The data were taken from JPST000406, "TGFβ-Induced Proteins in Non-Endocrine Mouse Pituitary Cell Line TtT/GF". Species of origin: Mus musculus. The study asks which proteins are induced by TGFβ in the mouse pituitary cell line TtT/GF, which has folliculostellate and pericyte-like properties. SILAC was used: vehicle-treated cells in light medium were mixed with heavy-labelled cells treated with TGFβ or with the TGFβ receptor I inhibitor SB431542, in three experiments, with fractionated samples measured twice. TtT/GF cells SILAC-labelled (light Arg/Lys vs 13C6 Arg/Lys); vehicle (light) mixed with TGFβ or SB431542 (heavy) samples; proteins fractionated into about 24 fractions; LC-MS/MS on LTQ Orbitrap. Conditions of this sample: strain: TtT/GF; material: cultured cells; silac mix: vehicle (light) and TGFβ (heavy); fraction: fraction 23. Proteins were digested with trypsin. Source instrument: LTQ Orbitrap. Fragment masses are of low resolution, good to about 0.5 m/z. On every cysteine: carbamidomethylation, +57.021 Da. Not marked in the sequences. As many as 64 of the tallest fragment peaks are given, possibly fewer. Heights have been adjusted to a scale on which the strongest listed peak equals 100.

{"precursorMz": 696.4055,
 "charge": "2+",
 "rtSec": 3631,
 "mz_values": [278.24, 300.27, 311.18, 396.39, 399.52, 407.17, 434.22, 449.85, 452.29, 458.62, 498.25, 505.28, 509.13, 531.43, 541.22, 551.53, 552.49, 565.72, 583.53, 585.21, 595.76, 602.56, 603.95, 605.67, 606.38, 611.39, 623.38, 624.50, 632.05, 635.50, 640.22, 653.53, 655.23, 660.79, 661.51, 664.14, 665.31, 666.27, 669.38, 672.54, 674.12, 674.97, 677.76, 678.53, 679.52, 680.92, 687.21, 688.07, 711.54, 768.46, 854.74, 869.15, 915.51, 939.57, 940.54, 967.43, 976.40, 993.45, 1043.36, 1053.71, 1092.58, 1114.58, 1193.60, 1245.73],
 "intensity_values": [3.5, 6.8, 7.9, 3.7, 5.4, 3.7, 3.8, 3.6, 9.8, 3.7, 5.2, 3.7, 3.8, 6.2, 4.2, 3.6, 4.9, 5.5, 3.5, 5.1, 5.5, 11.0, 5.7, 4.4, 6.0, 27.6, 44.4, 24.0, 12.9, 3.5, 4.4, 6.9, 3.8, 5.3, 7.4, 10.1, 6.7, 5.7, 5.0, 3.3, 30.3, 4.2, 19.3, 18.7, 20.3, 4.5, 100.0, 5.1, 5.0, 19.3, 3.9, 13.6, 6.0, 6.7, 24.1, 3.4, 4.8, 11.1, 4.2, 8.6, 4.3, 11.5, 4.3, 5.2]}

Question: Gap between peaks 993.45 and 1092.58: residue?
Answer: For a gap of 99.13, the match is valine (V), with residue mass 99.07.

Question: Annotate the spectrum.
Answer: y2 +M[Oxidation]K[Label:13C(6)] = 300.27; y4 +VV = 498.25; y6 +NV = 711.54; y7 +G = 768.46; y9 +AT = 940.54; y10 +L = 1053.71; y12^2 +PA = 611.39; b5 = 452.29; b11 = 993.45; b12 +V = 1092.58; y12-H2O^2 = 602.56; b5-H2O = 434.22; b6-H2O = 505.28; b7-H2O = 606.38; a4 = 311.18; p-H2O^2 = 687.21

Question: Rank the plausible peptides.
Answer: LGPALATGNVVVM[Oxidation]K[Label:13C(6)] - 0.99

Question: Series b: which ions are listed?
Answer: b5, b11 and b12.

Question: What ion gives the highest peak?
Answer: The peak at m/z 687.21 comes from p-H2O^2, that is, the whole peptide after loss of water.

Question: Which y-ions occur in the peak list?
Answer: y2, y4, y6, y7, y9, y10 and y12.

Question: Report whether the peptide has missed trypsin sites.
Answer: Zero missed sites.